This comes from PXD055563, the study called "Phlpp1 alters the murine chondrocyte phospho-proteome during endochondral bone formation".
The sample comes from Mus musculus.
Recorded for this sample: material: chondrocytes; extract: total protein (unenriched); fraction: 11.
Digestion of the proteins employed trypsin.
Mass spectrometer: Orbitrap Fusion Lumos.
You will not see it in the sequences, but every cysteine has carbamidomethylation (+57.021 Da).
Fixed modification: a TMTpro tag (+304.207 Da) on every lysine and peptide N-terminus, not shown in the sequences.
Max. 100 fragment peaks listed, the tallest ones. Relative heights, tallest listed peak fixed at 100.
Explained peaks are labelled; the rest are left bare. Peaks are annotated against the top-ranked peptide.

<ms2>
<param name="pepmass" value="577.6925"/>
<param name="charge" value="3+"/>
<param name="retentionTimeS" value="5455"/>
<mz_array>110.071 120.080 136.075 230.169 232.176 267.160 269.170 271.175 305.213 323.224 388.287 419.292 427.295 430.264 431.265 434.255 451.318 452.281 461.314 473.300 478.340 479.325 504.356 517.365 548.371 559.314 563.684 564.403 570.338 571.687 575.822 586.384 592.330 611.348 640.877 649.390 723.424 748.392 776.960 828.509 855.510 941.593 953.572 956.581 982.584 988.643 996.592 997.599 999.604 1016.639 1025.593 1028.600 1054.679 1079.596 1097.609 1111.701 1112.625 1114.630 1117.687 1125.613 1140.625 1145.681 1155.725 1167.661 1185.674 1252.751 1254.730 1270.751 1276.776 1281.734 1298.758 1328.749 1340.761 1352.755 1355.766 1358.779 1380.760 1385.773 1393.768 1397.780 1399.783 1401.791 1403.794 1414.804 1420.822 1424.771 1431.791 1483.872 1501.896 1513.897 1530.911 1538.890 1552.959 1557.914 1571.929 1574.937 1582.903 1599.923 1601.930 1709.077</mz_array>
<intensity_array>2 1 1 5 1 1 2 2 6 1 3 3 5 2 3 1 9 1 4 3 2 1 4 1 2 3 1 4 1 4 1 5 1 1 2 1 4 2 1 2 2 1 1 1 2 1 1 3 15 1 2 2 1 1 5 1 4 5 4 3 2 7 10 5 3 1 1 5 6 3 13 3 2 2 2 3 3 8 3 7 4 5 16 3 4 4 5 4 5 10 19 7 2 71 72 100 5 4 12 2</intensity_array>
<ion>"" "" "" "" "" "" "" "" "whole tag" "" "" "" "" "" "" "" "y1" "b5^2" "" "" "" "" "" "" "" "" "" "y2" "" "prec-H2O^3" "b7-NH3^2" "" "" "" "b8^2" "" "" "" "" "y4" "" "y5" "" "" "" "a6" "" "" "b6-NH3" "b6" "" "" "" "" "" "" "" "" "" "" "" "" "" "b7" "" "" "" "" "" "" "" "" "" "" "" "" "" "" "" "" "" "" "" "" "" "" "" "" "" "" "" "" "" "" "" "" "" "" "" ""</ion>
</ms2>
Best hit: SRLELLELK with a sodium ion in place of a proton (+21.982 Da); the site is not settled
Assignment confidence: 0.30
Alternative assignments: nothing close
Precursor neutral mass: 1730.056 Da